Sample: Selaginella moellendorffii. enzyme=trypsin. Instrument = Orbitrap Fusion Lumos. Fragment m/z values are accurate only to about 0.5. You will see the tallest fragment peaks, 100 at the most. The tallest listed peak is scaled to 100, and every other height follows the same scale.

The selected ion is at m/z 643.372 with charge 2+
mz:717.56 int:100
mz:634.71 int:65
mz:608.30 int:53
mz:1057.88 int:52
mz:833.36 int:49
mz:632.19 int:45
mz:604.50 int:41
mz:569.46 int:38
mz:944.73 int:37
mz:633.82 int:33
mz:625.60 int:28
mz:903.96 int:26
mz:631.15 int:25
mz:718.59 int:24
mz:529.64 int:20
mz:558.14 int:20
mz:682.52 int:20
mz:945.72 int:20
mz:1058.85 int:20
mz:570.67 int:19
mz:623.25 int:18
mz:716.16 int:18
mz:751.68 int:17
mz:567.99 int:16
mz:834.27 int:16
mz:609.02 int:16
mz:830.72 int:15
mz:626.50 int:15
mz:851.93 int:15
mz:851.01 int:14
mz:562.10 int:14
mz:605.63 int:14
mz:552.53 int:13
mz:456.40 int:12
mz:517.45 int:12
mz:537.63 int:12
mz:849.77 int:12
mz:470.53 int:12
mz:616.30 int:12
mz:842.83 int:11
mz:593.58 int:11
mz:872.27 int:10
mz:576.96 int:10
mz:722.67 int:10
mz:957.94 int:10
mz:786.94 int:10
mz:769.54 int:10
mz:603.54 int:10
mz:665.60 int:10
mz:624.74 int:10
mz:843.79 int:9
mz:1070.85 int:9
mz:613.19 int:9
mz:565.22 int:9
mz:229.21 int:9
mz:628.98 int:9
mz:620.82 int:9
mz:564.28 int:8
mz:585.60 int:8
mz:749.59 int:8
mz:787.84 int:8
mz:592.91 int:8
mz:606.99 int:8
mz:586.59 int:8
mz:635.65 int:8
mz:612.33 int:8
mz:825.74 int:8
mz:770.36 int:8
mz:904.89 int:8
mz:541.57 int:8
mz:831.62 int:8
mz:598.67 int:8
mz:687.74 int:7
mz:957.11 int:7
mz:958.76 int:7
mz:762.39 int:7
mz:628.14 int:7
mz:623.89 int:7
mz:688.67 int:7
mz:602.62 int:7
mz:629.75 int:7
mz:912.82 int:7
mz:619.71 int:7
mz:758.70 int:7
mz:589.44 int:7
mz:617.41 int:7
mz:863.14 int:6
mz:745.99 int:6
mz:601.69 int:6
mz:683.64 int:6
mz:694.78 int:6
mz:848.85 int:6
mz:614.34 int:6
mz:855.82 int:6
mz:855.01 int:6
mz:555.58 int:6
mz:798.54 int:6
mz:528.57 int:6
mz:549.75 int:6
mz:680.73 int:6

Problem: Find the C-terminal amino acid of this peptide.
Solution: Lysine, symbol K.

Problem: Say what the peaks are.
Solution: 517.45 -> y5, 604.50 -> y6 +S, 717.56 -> y7 +I, 830.72 -> y8 +I, 944.73 -> y9 +N, 1057.88 -> y10 +I, 529.64 -> y10^2+, 229.21 -> b2 +VE, 456.40 -> b4 +IN, 569.46 -> b5 +I, 682.52 -> b6 +I, 769.54 -> b7 +S, 552.53 -> b5-NH3, 634.71 -> precursor-H2O^2+, 605.63 -> y6 M+1, 683.64 -> b6 M+1, 718.59 -> y7 M+1, 831.62 -> y8 M+1, 945.72 -> y9 M+1, 1058.85 -> y10 M+1

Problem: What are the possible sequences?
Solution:
#1 VEINIISAEGLK | 99%